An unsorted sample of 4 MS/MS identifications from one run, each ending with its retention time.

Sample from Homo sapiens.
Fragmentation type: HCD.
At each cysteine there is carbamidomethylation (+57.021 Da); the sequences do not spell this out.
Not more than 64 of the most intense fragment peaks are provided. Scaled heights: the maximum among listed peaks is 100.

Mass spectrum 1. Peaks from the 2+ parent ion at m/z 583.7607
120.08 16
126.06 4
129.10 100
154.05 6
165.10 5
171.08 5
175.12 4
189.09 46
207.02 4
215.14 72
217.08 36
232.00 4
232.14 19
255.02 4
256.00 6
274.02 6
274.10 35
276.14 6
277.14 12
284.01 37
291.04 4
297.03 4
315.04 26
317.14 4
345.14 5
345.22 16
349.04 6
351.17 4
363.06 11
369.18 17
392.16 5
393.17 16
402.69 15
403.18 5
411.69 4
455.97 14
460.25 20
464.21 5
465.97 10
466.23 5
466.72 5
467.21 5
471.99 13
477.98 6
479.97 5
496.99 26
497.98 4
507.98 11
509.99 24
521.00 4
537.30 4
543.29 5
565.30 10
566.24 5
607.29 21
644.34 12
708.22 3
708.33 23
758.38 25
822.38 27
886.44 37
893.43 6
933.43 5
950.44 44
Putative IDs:
  SEGANTM[Oxidation]DIGR | 99%
Annotation: [(175.12, "y1"), (232.14, "y2"), (345.22, "y3"), (460.25, "y4"), (607.29, "y5"), (708.33, "y6"), (822.38, "y7"), (411.69, "y7(2+)"), (950.44, "y9"), (217.08, "b2"), (274.10, "b3"), (345.14, "b4"), (543.29, "y5-CH4SO"), (644.34, "y6-CH4SO"), (758.38, "y7-CH4SO"), (402.69, "y7-H2O(2+)"), (403.18, "y7-NH3(2+)"), (886.44, "y9-CH4SO"), (466.72, "y9-H2O(2+)"), (467.21, "y9-NH3(2+)"), (189.09, "a2"), (317.14, "a4")]
Elution time: 23.7 minutes

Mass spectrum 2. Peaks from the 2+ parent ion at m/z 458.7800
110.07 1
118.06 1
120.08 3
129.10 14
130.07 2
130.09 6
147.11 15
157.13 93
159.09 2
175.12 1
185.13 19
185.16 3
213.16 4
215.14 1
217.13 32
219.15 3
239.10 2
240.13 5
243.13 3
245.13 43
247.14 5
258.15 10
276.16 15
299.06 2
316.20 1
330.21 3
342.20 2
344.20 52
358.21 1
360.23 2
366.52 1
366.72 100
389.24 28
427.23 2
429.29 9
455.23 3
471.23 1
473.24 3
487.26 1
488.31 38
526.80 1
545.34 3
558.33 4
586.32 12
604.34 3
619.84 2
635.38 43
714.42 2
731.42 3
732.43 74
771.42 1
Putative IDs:
  AIPFVIEK | 99%
Annotation: [(147.11, "y1"), (276.16, "y2"), (389.24, "y3"), (488.31, "y4"), (635.38, "y5"), (732.43, "y6"), (366.72, "y6(2+)"), (185.13, "b2"), (129.10, "y1-H2O"), (130.09, "y1-NH3"), (258.15, "y2-H2O"), (714.42, "y6-H2O"), (157.13, "a2"), (185.16, "internal VI-CO"), (213.16, "internal VI"), (215.14, "internal IE-CO"), (217.13, "internal PF-CO"), (219.15, "internal FV-CO"), (243.13, "internal IE"), (245.13, "internal PF"), (247.14, "internal FV"), (342.20, "internal VIE"), (344.20, "internal PFV"), (358.21, "internal IPF"), (360.23, "internal FVI"), (586.32, "internal PFVIE"), (120.08, "immonium F")]
Elution time: 42.4 minutes

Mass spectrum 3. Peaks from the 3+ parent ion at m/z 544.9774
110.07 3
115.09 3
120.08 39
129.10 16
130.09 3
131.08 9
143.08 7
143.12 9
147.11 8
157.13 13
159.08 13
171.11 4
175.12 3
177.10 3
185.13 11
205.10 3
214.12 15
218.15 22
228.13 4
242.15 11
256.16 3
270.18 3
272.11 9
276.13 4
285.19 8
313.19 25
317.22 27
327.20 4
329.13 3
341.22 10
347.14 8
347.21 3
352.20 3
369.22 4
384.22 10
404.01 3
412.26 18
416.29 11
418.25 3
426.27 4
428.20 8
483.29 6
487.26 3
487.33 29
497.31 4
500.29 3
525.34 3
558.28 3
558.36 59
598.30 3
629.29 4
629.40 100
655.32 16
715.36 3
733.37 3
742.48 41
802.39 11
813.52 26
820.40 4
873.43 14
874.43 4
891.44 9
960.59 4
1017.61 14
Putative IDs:
  GTMGVGLGFAIAAAVVAK | 99%
Annotation: [(147.11, "y1"), (218.15, "y2"), (317.22, "y3"), (416.29, "y4"), (487.33, "y5"), (558.36, "y6"), (629.40, "y7"), (742.48, "y8"), (813.52, "y9"), (960.59, "y10"), (1017.61, "y11"), (159.08, "b2"), (347.14, "b4"), (820.40, "b9"), (891.44, "b10"), (129.10, "y1-H2O"), (130.09, "y1-NH3"), (272.11, "b3-H2O"), (329.13, "b4-H2O"), (428.20, "b5-H2O"), (598.30, "b7-H2O"), (655.32, "b8-H2O"), (802.39, "b9-H2O"), (873.43, "b10-H2O"), (131.08, "a2"), (115.09, "internal AA-CO"), (143.08, "internal AA"), (143.12, "internal GL-CO"), (157.13, "internal AI-CO"), (171.11, "internal GL"), (177.10, "internal GF-CO"), (185.13, "internal AI"), (205.10, "internal GF"), (214.12, "internal GVG"), (228.13, "internal GLG"), (242.15, "internal AAV"), (256.16, "internal AIA"), (270.18, "internal VGL"), (276.13, "internal GFA"), (313.19, "internal AAAV"), (327.20, "internal GVGL"), (341.22, "internal AAVV"), (120.08, "immonium F")]
Elution time: 63.0 minutes

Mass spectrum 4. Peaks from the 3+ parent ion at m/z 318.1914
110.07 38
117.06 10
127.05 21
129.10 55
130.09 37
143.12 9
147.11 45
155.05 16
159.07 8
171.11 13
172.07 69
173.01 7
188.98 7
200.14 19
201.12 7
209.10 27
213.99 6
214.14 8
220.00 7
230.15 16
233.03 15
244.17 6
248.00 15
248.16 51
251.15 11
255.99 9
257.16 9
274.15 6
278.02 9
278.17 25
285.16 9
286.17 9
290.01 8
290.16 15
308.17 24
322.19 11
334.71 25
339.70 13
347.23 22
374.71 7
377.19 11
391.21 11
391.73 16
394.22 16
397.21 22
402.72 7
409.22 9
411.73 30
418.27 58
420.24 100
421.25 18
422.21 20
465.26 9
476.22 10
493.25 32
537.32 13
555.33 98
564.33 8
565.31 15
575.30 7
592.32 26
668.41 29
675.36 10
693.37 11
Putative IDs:
  LGNIHAVTK | 99%
Annotation: [(147.11, "y1"), (248.16, "y2"), (347.23, "y3"), (418.27, "y4"), (555.33, "y5"), (278.17, "y5(2+)"), (668.41, "y6"), (334.71, "y6(2+)"), (391.73, "y7(2+)"), (420.24, "y8(2+)"), (171.11, "b2"), (285.16, "b3"), (129.10, "y1-H2O"), (130.09, "y1-NH3"), (230.15, "y2-H2O"), (201.12, "y4-NH3(2+)"), (537.32, "y5-H2O"), (411.73, "y8-NH3(2+)"), (143.12, "a2"), (257.16, "a3"), (172.07, "internal GN"), (209.10, "internal HA"), (251.15, "internal IH"), (308.17, "internal HAV"), (322.19, "internal IHA"), (409.22, "internal HAVT"), (422.21, "internal GNIH"), (110.07, "immonium H")]
Elution time: 25.8 minutes